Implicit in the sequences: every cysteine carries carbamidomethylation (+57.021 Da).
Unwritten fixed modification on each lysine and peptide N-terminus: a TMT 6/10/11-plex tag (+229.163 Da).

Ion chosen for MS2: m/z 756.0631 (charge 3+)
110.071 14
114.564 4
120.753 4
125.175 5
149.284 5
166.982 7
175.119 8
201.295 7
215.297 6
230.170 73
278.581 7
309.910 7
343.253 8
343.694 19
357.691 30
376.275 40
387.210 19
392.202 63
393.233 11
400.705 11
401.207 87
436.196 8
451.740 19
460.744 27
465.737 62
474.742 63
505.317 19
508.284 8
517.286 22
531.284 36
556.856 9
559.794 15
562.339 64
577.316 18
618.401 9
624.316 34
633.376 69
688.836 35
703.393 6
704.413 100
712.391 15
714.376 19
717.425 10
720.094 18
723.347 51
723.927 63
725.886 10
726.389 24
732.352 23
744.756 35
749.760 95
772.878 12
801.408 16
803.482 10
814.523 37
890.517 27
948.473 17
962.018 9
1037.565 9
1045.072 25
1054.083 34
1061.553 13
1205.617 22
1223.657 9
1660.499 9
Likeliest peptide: YPSHSFIGEESVAAGEK
ID confidence: 99%
Mods: only the fixed ones
Calculated monoisotopic mass: 2265.1683 Da
Intensity explained: 62%
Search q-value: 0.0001
From protein: Inositol-1-monophosphatase (IMPA1, A0ABI7W7E2)
Organism: Felis catus
Order not fixed by the main ion series: P2-S3
Peak annotations: 376.275 y1; 505.317 y2; 562.339 y3; 633.376 y4; 704.413 y5; 803.482 y6; 890.517 y7; 1205.617 y10; 393.233 b1; 577.316 b3; 714.376 b4; 357.691 b4 2+; 801.408 b5; 401.207 b5 2+; 948.473 b6; 474.742 b6 2+; 1061.553 b7; 531.284 b7 2+; 559.794 b8 2+; 624.316 b9 2+; 688.836 b10 2+; 732.352 b11 2+; 392.202 b5-H2O 2+; 465.737 b6-H2O 2+; 723.347 b11-H2O 2+; 772.878 b12-H2O 2+; 110.071 H immonium; 230.170 tag ion

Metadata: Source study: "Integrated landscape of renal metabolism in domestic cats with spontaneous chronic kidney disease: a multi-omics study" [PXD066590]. Derived from Felis catus. Experimental condition: material: kidney medulla. Digest: trypsin. Spectrometer: Orbitrap Fusion Lumos.